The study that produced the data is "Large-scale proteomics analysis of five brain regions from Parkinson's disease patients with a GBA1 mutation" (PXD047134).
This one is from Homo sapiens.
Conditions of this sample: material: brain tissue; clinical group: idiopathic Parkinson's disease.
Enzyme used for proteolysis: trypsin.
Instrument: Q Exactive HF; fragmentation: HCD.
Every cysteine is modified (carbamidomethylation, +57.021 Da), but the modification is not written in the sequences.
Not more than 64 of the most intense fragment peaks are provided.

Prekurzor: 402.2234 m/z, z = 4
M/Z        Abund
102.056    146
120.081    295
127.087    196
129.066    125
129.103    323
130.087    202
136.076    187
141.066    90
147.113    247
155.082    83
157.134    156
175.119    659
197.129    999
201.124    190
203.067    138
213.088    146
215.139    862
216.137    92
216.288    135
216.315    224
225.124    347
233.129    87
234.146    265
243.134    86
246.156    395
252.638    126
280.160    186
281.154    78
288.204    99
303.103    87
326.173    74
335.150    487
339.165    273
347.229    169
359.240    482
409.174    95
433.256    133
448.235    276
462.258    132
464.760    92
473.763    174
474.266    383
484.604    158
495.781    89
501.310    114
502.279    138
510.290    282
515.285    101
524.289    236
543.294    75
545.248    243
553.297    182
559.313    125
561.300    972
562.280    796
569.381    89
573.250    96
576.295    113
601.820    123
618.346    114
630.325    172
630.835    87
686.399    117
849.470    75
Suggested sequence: GPTRPPRPSTPDLSK
ID confidence: high, 99%
Runners-up: none in contention
Theoretical neutral mass: 1604.8635 Da
Explained intensity: 20%
Cleavages seen: 7 of 14
Source protein: WD repeat-containing protein 7 (WDR7, Q9Y4E6)
Peak labels: {"y1 +K": 147.113, "y2 +S": 234.146, "y3 +L": 347.229, "y4 +D": 462.258, "y5 +P": 559.313, "y5(2+)": 280.160, "y13(3+)": 484.604, "b2 +GP": 155.082, "b9(2+)": 473.763, "b10(2+) +T": 524.289, "b12(2+) +PD": 630.325, "y1-H2O": 129.103, "y1-NH3": 130.087, "y2-H2O": 216.137, "b9-H2O(2+)": 464.760, "b10-H2O(2+)": 515.285, "a2": 127.087}